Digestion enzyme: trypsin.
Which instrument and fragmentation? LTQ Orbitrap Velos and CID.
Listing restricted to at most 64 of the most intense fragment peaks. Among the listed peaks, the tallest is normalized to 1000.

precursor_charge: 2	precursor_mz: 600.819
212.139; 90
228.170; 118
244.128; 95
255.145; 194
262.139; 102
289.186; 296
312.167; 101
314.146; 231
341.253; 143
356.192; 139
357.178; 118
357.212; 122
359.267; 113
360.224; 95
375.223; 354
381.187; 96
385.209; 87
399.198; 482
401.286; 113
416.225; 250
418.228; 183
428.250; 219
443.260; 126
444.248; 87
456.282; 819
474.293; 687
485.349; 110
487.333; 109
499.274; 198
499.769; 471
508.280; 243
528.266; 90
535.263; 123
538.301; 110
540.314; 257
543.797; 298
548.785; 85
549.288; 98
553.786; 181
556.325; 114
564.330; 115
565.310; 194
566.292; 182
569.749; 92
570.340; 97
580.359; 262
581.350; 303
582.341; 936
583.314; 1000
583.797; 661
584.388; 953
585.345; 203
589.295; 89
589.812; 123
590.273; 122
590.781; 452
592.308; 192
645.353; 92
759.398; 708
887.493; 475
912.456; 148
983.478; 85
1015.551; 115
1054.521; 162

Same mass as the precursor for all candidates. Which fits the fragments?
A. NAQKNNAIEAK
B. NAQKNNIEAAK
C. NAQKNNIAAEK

B fits best. Matched b and y ions per candidate: 10 for A, 13 for B and 10 for C.

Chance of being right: 99%
Fragment matches:
- 759.398: y7
- 887.493: y8
- 499.769: y9-NH3++
- 543.797: y10++
- 289.186: y3
- 508.280: y9++
- 314.146: b3
- 499.274: y9-H2O++
- 592.308: p-NH3++
- 418.228: y4
- 1054.521: b10
- 912.456: b8
- 357.178: internal NIE
- 1015.551: y9
- 645.353: y6
- 385.209: internal IEAA
- 444.248: y8++
- 983.478: b9